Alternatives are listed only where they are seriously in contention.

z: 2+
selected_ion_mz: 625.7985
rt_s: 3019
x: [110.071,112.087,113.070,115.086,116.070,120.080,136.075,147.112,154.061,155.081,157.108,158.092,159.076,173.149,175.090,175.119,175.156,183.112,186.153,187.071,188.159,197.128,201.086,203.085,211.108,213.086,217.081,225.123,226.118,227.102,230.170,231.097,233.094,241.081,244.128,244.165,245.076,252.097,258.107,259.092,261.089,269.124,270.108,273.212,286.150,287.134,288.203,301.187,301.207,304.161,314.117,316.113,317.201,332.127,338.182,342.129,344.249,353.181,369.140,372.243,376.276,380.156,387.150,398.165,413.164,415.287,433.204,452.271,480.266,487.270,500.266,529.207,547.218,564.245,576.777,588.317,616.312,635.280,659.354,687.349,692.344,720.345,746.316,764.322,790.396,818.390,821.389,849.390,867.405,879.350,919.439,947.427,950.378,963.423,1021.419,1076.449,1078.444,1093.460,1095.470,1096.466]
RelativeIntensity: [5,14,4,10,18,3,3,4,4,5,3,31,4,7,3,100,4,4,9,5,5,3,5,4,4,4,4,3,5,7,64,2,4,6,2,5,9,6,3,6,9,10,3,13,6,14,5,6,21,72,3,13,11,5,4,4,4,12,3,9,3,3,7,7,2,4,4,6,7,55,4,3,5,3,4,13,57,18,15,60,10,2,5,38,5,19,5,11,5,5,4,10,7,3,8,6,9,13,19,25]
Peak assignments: 112.09 = R-NH3 immonium; 157.11 = y1-H2O; 158.09 = y1-NH3; 159.08 = AD-CO internal; 175.09 = AM-CO internal; 175.12 = y1; 187.07 = AD internal; 201.09 = EA internal; 203.09 = AM internal; 217.08 = DE-CO internal; 230.17 = whole tag; 231.10 = EE-CO internal; 233.09 = ME-CO internal; 241.08 = EE-H2O internal; 245.08 = DE internal; 259.09 = EE internal; 261.09 = ME internal; 273.21 = a1; 286.15 = y2-H2O; 287.13 = y2-NH3; 301.21 = b1; 304.16 = y2; 314.12 = EAM-H2O internal; 316.11 = ADE internal; 332.13 = EAM internal; 344.25 = a2; 372.24 = b2; 387.15 = ADEA internal; 433.20 = y3; 487.27 = b3; 547.22 = y4-NH3; 564.25 = y4; 588.32 = a4; 616.31 = b4; 635.28 = y5; 659.35 = a5; 687.35 = b5; 746.32 = y6-H2O; 764.32 = y6; 790.40 = a6; 818.39 = b6; 879.35 = y7; 919.44 = a7; 947.43 = b7; 950.38 = y8
Call: (+229.16)-AADEAMEER
Est. probability: 0.99
Alternative assignments: none close
PTMs: a TMT 6/10/11-plex tag on the N-terminus | Precursor error: +1.0 ppm | Explained intensity: 69% | Bonds covered: 8 of 8 | Protein's organism: Homo sapiens

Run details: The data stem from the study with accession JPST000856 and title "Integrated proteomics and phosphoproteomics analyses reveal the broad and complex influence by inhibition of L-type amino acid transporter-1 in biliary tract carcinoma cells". The sample was prepared from Homo sapiens. The sample: strain: KKU-055; material: biliary tract cancer cells; extract: whole proteome. Protease: trypsin. The mass spectrometer used for acquisition was Q Exactive.